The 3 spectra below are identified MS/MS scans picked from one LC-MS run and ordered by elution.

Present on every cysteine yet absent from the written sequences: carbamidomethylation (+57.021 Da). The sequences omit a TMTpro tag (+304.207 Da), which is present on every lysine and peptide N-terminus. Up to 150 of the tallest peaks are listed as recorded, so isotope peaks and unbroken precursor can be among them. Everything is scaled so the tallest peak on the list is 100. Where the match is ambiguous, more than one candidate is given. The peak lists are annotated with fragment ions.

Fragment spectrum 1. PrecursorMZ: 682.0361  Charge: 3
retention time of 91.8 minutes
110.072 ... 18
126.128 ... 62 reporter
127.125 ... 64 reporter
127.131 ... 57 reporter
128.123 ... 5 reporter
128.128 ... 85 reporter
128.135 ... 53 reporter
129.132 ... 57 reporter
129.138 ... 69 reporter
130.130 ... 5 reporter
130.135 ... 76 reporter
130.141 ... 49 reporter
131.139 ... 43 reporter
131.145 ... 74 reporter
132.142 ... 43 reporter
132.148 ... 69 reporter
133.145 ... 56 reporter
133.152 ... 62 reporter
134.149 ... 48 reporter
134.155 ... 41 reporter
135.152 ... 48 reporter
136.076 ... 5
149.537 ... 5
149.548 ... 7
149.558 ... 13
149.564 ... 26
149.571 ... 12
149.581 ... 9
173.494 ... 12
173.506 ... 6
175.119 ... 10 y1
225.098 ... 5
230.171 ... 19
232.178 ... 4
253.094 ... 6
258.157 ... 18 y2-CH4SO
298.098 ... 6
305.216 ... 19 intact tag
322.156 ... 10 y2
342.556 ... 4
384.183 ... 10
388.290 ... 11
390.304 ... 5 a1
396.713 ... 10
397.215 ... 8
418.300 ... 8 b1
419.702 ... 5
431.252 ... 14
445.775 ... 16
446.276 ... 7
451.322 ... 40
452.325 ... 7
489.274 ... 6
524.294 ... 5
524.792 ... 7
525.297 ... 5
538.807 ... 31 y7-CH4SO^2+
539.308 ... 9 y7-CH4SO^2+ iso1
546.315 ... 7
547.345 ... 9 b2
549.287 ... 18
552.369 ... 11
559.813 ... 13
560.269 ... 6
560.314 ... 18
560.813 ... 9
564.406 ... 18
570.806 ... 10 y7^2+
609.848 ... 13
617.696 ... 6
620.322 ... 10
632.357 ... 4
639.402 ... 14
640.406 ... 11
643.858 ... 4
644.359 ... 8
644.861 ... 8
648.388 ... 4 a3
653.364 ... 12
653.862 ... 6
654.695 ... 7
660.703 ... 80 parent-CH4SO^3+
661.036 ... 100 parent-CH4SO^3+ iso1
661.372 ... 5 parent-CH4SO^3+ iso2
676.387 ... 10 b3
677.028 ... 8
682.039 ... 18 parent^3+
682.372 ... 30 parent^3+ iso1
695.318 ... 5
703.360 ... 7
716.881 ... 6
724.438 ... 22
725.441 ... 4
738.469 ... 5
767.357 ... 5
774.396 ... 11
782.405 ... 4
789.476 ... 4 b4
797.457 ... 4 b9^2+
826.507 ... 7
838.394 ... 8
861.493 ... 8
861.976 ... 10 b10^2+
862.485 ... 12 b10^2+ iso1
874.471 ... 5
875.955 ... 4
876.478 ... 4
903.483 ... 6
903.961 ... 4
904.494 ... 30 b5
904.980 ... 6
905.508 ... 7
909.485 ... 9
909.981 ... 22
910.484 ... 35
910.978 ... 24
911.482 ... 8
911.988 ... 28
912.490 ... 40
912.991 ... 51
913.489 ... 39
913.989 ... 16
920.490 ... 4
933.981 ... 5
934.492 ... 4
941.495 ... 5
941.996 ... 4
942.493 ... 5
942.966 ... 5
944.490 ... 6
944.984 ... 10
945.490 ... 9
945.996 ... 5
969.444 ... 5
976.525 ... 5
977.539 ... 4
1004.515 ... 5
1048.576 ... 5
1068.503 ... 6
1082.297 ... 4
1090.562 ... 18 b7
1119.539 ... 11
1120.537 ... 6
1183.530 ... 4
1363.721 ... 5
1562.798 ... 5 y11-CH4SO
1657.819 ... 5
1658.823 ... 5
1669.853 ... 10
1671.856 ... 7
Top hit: LEELDADKAEM(ox)R
Assignment confidence: probable
Molecular formula: C74[13C]14H148N18[15N]4O30S; Precursor error: +3.0 ppm; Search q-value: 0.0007; Protein match: ATP-binding cassette sub-family F member 2 (Abcf2, Q99LE6); Neutral mass: 2043.086 Da

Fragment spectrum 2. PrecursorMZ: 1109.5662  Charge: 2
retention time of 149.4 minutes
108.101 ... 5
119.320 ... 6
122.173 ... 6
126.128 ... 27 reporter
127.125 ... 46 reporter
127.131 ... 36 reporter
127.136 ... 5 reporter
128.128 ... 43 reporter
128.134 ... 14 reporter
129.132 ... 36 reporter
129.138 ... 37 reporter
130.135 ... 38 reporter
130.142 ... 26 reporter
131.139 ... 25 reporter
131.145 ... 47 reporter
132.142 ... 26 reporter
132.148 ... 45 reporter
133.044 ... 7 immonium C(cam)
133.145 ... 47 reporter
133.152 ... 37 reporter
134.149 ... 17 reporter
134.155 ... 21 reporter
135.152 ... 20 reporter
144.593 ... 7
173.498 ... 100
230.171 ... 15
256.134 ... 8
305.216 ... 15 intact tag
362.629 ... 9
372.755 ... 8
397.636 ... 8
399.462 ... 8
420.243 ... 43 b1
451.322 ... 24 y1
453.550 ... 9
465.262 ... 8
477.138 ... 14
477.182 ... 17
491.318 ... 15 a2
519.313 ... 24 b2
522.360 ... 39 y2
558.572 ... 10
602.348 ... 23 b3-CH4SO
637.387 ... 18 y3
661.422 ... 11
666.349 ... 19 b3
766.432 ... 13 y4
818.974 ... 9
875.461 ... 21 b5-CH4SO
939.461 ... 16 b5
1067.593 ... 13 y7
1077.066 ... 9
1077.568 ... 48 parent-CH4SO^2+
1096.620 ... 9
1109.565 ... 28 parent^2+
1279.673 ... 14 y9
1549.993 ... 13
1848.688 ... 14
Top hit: DVM(ox)ICPDTSLEDAK
Assignment confidence: secure
Molecular formula: C81[13C]14H158N18[15N]4O33S2; Precursor error: +1.1 ppm; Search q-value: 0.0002; Protein match: Parkinson disease protein 7 homolog (Park7, Q99LX0); Neutral mass: 2217.118 Da

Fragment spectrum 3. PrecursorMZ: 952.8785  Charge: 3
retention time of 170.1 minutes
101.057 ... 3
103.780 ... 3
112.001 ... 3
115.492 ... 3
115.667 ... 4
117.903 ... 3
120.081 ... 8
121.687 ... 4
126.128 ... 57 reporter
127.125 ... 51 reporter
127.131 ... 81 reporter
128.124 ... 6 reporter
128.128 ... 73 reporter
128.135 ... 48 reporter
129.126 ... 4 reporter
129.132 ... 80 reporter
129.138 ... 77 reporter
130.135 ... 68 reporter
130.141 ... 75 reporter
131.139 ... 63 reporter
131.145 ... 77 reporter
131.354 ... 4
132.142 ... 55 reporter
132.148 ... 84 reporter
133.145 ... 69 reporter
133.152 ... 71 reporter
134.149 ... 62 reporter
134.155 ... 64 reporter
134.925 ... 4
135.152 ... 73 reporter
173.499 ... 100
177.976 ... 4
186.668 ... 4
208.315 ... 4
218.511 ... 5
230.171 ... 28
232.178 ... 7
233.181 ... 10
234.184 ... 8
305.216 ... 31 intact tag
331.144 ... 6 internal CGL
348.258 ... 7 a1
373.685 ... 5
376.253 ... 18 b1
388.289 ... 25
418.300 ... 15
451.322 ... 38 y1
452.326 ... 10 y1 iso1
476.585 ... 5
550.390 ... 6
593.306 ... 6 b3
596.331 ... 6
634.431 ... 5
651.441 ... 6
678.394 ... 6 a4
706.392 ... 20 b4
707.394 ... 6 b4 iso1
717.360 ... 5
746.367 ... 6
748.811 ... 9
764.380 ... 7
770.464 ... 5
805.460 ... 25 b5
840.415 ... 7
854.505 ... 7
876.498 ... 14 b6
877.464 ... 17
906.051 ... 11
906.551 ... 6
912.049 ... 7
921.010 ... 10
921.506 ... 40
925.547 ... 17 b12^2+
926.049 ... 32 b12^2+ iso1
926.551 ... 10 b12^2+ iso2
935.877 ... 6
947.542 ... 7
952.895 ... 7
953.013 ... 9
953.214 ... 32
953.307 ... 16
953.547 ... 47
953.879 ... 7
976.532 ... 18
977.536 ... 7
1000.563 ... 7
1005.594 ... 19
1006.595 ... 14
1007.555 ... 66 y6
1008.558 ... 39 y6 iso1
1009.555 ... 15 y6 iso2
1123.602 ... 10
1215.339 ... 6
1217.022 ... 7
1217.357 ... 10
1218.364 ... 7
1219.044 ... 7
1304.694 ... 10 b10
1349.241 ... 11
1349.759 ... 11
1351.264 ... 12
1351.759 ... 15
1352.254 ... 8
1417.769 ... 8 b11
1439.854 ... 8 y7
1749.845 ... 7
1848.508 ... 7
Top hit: ACGLVASNLNLKPGECLK
Assignment confidence: secure
Molecular formula: C106[13C]21H217N27[15N]6O35S2; Precursor error: -1.6 ppm; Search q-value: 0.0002; Protein match: Galectin-1 (Lgals1, P16045); Neutral mass: 2855.614 Da
Looks chimeric with: NEESLVFVQTDKPIYKPEQTVK (4+, m/z 953.05): 550.390 is y2, 651.441 is y3, 764.380 is b4, 877.464 is b5, 976.532 is b6, 1005.594 is y6, 1123.602 is b7

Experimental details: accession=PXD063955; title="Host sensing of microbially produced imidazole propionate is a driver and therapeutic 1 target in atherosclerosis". The sample was prepared from Mus musculus. Proteins were digested with trypsin. The mass spectrometer used was Orbitrap Fusion, with HCD as the fragmentation method.